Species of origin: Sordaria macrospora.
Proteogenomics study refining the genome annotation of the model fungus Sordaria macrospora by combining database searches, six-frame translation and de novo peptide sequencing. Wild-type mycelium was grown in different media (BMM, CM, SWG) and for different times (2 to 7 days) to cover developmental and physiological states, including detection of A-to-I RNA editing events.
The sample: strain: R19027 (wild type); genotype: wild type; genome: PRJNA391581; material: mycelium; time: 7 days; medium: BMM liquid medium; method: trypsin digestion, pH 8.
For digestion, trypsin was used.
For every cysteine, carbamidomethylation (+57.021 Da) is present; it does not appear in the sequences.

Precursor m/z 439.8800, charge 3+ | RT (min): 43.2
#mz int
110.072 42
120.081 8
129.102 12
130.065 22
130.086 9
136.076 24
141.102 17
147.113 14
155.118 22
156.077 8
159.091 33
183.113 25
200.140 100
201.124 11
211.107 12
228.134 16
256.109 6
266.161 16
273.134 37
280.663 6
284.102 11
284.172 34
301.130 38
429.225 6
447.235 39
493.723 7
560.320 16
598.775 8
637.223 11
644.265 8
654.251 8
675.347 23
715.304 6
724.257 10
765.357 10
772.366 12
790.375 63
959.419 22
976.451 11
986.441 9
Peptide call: NINWDDIYHK
Assignment confidence: near certain
Modified residues: none; Chemical formula: C60H84N16O18; Error: +2.4 ppm; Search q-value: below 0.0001; Source protein: Protein kinase C-like (SMACR_04666, A0A8S8ZTD4); Observed mass: 1316.618 Da; Stretches of unproven order: N1-I2
Peak annotations: Imm-H (110.07); y1-18 (129.10); y1-17 (130.09); Imm-Y (136.08); y1 (147.11); Imm-W (159.09); a2 (200.14); b2-17 (211.11); b2 (228.13); y2-18 (266.16); internal-NW-28 (273.13); y4(2+) (280.66); y2 (284.17); internal-NW (301.13); y3-18 (429.23); y3 (447.24); y4 (560.32); y5 (675.35); y6-18 (772.37); y6 (790.38); y7-17 (959.42); y7 (976.45)